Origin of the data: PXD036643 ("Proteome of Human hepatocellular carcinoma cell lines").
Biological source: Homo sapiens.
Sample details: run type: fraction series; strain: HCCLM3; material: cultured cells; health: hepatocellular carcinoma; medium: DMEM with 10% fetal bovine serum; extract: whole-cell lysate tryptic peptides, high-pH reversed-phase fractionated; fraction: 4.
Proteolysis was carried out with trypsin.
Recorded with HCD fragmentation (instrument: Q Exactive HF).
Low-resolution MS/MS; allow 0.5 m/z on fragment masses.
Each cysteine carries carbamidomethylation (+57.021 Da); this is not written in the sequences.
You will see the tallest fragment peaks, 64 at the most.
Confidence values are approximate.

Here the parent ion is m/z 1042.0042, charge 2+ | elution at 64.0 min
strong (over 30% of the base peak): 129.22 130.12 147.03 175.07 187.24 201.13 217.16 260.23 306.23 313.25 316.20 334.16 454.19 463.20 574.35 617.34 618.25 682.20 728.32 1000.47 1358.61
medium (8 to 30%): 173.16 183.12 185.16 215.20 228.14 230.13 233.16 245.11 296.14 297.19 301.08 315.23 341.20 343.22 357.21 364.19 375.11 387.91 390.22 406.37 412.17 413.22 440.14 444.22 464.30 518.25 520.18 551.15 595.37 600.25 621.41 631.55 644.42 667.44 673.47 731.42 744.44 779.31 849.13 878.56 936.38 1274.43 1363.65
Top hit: LSDFDREHFSEVFVDLK
Est. probability: 99%
Mods: none; Calculated mass: 2082.0058 Da; Precursor mass error: -5.7 ppm; Matched intensity: 25%; Backbone bonds with an ion: 10 of 16; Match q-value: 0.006; Taxon: Homo sapiens; Order not fixed by the main ion series: L1-S2, D5-H8, S10-E11, F13-V14
Fragment annotation: {"147.03": "y_1 +K", "260.23": "y_2 +L", "375.11": "y_3 +D", "621.41": "y_5 +FV", "936.38": "y_8 +SEV", "201.13": "b_2 +LS", "316.20": "b_3 +D", "463.20": "b_4 +F", "1000.47": "b_8", "574.35": "b_9^2+ +F", "1363.65": "b_11 +SE", "357.21": "y_3-H2O", "744.44": "y_12-H2O^2+", "183.12": "b_2-H2O", "173.16": "a_2", "464.30": "b_4 13C"}